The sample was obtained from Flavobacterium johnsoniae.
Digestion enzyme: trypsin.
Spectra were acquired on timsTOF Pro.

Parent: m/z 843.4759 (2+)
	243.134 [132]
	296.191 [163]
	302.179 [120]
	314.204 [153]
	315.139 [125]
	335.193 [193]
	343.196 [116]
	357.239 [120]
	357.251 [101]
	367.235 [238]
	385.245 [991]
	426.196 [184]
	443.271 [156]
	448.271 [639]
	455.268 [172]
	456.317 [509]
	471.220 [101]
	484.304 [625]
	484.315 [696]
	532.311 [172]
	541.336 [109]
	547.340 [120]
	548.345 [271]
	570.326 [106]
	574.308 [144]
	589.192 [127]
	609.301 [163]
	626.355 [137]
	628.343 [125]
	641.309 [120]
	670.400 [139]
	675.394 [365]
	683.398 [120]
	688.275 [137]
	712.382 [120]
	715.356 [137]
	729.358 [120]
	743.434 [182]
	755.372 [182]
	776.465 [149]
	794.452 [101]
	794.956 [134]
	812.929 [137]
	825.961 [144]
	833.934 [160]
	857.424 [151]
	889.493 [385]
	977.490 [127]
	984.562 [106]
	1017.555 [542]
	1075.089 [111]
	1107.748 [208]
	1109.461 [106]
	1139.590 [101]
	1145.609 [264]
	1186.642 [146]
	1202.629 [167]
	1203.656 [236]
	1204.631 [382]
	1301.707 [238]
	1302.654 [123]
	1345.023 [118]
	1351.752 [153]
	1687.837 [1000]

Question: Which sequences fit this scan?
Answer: VTLAVGQQDVQVITSK 99%

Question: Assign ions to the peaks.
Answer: y3 = 335.193, y4 = 448.271, y5 = 547.340, y6 = 675.394, y8 = 889.493, y9 = 1017.555, y10 = 1145.609, y11 = 1202.629, y12 = 1301.707, b3 = 314.204, b4 = 385.245, b5 = 484.315, b6 = 541.336, b11 = 1139.590, b13 = 1351.752, b3-H2O = 296.191, b4-H2O = 367.235, a5 = 456.317, internal QQDV = 471.220

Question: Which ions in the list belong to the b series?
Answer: b3, b4, b5, b6, b11 and b13.

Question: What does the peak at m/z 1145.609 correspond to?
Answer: The peak at m/z 1145.609 is the ion y10, which here means the last 10 residues (QQDVQVITSK), charge 1+.

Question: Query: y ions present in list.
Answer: y3, y4, y5, y6, y8, y9, y10, y11 and y12.